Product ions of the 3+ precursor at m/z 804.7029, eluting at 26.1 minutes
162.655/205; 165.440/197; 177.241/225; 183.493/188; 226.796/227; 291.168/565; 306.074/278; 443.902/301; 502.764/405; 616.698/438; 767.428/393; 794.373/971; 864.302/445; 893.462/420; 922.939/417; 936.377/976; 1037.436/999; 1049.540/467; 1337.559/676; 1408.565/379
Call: GIHNDVTGPIAGNETDNDDSVSGK
Chance of being right: 0.90
Also possible: -
Error: +1.3 ppm
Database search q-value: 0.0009
Neutral mass: 2411.087 Da
Ion assignments:
- 291.168: y3
- 502.764: b10²⁺
- 794.373: b8
- 936.377: y9
- 1037.436: y10
- 1337.559: y13
- 1408.565: y14

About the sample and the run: Material from Arabidopsis thaliana was analysed. The protein sample was treated with trypsin for digestion.